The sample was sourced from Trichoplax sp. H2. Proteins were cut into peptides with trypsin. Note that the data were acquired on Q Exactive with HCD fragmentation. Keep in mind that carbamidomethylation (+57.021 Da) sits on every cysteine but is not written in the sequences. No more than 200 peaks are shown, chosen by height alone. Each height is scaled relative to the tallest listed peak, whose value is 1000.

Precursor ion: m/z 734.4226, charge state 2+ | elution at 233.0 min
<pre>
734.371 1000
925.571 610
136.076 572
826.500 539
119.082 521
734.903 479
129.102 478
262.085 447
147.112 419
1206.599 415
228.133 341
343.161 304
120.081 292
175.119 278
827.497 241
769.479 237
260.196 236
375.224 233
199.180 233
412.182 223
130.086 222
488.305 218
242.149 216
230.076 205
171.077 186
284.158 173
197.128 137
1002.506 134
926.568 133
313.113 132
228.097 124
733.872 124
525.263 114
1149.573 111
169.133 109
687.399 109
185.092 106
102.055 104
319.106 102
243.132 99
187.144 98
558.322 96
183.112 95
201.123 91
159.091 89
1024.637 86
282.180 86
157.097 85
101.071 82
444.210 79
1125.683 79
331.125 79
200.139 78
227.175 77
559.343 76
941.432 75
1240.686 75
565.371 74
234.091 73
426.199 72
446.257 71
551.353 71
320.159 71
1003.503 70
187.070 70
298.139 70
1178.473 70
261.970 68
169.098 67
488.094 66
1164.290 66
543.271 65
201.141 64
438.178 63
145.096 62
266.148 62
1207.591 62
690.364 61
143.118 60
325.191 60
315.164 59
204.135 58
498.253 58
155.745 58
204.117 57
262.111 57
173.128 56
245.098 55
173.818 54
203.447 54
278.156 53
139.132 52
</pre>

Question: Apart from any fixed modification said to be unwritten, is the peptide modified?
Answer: None to report.

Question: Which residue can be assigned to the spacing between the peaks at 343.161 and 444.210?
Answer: Here the gap is 101.049, a match for threonine (T) with its residue mass of 101.048.

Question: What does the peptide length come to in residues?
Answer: It contains 14 residues.

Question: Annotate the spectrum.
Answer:
147.112	y1
375.224	y3
488.305	y4
769.479	y7
826.500	y8
925.571	y9
1024.637	y10
1125.683	y11
228.133	b2
343.161	b3
444.210	b4
543.271	b5
129.102	y1-H2O
130.086	y1-NH3
426.199	b4-H2O
525.263	b5-H2O
200.139	a2
315.164	a3
282.180	internal-PAI
313.113	internal-NDT-H2O
331.125	internal-NDT
827.497	y8 iso1
926.568	y9 iso1

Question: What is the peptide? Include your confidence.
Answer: {"INDTVVGPAIIIDK": "98%"}
Another precursor seems to contribute: TCGFDAEGALADLK (2+), giving y2 260.196, b2 262.085, b3 319.106, y4 446.257, y5 559.343, y7 687.399, y10 1002.506, y11 1149.573, y12 1206.599